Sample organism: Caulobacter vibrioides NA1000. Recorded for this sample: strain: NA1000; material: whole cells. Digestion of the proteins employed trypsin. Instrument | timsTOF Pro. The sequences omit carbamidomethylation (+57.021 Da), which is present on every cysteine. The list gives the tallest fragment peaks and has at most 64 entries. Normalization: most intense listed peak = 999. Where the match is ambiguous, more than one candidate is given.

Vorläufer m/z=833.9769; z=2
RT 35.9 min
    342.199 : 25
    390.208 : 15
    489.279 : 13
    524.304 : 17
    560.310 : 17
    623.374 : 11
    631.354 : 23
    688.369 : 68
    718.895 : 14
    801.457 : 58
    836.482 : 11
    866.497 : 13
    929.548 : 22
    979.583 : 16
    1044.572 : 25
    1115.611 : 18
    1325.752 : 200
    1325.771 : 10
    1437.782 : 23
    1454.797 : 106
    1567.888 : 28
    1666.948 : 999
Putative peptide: VIEPLADKLGAAVGASR - secure, 99%
Mods: none
Formula: C73H127N21O23
Precursor error: -1.3 ppm
Matched intensity: 98%
Backbone bonds with an ion: 12 of 16
Protein: Electron transfer flavoprotein subunit alpha (CCNA_00763, A0A0H3C7R1)
Peak annotations:
- 390.208: y4
- 489.279: y5
- 560.310: y6
- 631.354: y7
- 688.369: y8
- 801.457: y9
- 929.548: y10
- 1044.572: y11
- 1115.611: y12
- 1325.752: y14
- 1454.797: y15
- 1567.888: y16
- 342.199: b3
- 623.374: b6
- 866.497: b8
- 979.583: b9
- 1437.782: y15-NH3
- 718.895: y15-H2O²⁺
- 1666.948: parent